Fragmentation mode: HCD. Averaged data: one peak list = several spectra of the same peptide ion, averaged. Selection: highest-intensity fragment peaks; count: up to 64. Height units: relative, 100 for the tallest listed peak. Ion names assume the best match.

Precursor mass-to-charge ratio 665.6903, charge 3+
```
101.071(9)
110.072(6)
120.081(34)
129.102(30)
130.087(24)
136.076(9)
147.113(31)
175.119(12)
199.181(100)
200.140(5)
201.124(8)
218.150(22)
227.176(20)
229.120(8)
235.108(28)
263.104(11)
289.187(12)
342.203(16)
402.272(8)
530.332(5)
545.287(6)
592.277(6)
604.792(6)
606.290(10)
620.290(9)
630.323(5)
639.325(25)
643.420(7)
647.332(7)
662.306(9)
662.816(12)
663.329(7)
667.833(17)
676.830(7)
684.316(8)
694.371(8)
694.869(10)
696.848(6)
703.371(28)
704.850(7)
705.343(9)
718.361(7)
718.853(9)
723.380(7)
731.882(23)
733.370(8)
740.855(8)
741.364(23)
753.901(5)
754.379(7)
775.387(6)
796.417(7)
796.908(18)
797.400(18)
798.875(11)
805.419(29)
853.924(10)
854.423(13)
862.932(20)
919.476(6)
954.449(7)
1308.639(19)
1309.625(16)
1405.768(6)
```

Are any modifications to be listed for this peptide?
Yes (a potassium ion in place of a proton on E8).

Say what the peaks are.
147.113 [y1+], 218.150 [y2+], 289.187 [y3+], 402.272 [y4+], 530.332 [y5+], 643.420 [y6+], 703.371 [y13++], 753.901 [y14++], 227.176 [b2+], 342.203 [b3+], 129.102 [y1-H2O+], 130.087 [y1-NH3+], 200.140 [y2-H2O+], 201.124 [y2-NH3+], 694.371 [y13-H2O++], 694.869 [y13-NH3++], 199.181 [a2+], 101.071 [immonium Q], 120.081 [immonium F]

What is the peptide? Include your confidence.
LLDFTPAELNSLLQLAAK + a potassium ion in place of a proton (+37.956 Da) (site open)
Confidence: 0.99

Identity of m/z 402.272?
The peak at m/z 402.272 is assigned to y4+, which represents the last 4 residues (LAAK), charge 1+.

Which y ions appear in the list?
y1, y2, y3, y4, y5, y6, y13 and y14.

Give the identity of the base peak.
The peak at m/z 199.181 comes from a2+, that is, the first 2 residues (LL), charge 1+, minus CO.

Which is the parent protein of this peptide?
Ornithine carbamoyltransferase subunit I (argI, P04391), residues 12 to 29.